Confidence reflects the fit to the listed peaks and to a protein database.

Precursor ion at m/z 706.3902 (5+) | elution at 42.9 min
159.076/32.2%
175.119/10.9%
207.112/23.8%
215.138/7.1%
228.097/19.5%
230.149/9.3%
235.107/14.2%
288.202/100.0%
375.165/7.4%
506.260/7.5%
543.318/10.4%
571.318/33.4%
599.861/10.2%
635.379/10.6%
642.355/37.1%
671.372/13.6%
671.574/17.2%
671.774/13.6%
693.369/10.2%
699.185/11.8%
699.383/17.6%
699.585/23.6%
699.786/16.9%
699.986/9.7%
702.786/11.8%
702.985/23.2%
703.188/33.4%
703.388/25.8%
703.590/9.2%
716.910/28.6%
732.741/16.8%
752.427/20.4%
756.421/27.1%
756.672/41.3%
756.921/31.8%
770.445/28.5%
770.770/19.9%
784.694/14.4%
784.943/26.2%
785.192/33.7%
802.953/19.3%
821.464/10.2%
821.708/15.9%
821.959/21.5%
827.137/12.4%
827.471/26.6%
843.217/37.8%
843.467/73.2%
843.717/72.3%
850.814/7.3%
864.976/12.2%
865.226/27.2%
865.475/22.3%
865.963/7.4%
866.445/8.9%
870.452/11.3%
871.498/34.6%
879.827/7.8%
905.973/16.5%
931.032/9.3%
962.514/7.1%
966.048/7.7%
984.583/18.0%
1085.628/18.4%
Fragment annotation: 175.12 [y1 +R], 288.20 [y2 +L], 571.32 [y5 +PAD], 642.36 [y6 +A], 770.45 [y7 +K], 871.50 [y8 +T], 984.58 [y9 +L], 1085.63 [y10 +T], 543.32 [y10 2+], 599.86 [y11 2+ +L], 635.38 [y12 2+ +A], 716.91 [y13 2+ +Y], 752.43 [y14 2+ +A], 802.95 [y15 2+ +T], 966.05 [y19 2+], 732.74 [y22 3+ +GAH], 827.14 [y25 3+ +GLL], 850.81 [y26 3+ +A], 879.83 [y27 3+ +S], 159.08 [b2 +AS], 506.26 [b5 +SFL], 870.45 [b19 2+], 905.97 [b20 2+ +A], 962.51 [b21 2+ +I], 228.10 [b3-H2O], 375.17 [b4-H2O], 702.79 [prec-H2O 5+], 702.99 [prec-NH3 5+], 207.11 [int. SF-CO], 215.14 [int. IT], 230.15 [int. TK], 235.11 [int. SF], 703.19 [prec-NH3 5+ 13C], 703.39 [prec-NH3 5+ 13C2], 703.59 [prec-NH3 5+ 13C3], 827.47 [y25 3+ 13C]
Peptide call: ASSFLGEKASAGLLGAHAAAITAYALTLTKAPADLR
How sure: secure
Runners-up: none found
Mods: none
Formula: C158H259N43O48
Calculated monoisotopic mass: 3526.9148 Da
Bond coverage: 22 of 35
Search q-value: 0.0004
Order not shown by the fragments: A1-S2, S3-L5, G6-A9, G12-L14, G15-H17, P32-D34

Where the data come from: Digestion: trypsin. The experiment used HCD for fragmentation.